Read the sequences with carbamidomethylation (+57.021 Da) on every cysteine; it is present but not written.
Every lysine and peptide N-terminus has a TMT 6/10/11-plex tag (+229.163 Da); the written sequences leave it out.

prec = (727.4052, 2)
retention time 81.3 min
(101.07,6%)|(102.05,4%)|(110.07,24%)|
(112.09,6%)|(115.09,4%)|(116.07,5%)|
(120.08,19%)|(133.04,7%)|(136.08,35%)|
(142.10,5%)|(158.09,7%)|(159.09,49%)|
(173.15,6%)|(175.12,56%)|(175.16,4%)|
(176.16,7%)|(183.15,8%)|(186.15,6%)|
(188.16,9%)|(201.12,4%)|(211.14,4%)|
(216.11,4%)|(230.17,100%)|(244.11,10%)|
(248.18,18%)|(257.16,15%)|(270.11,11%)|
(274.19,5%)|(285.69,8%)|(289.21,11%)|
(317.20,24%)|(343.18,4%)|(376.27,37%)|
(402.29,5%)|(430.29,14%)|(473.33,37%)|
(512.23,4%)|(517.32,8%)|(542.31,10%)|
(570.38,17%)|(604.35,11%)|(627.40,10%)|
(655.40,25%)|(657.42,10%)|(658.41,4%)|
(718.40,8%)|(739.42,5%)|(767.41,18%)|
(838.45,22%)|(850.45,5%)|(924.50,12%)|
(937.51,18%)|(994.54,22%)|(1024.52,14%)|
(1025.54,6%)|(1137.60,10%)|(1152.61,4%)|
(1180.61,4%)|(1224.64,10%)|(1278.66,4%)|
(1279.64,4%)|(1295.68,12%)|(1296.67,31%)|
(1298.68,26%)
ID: SLSSYAVGWVR
Probability: 99%
Could also be: none in contention
Chemical formula: C64[13C]4H105N16[15N]O18
Precursor error: +2.1 ppm
Explained intensity: 52%
Cleavages seen: 10 of 10
Measured neutral mass: 1452.796 Da
Cleavage: one end was not made by the enzyme
Assigned peaks:
175.12	y(1)
274.19	y(2)
850.45	y(7)
1024.52	y(9)
1137.60	y(10)
317.20	b(1)
430.29	b(2)
517.32	b(3)
604.35	b(4)
767.41	b(5)
838.45	b(6)
937.51	b(7)
994.54	b(8)
1180.61	b(9)
158.09	y(1)-NH3
257.16	y(2)-NH3
289.21	a(1)
402.29	a(2)
739.42	a(5)
718.40	prec-H2O^2+
343.18	internal-VGW
112.09	immonium R-NH3
136.08	immonium Y
159.09	immonium W
230.17	intact tag

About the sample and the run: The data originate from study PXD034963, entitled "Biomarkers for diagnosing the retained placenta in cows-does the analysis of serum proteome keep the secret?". The sample was obtained from Bos taurus. Sample conditions: material: serum; time: 12-24 h after calving; mixed groups: retained placenta and physiologic puerperium samples plus pooled internal standard. Proteins were digested with trypsin. These spectra were measured on Q Exactive.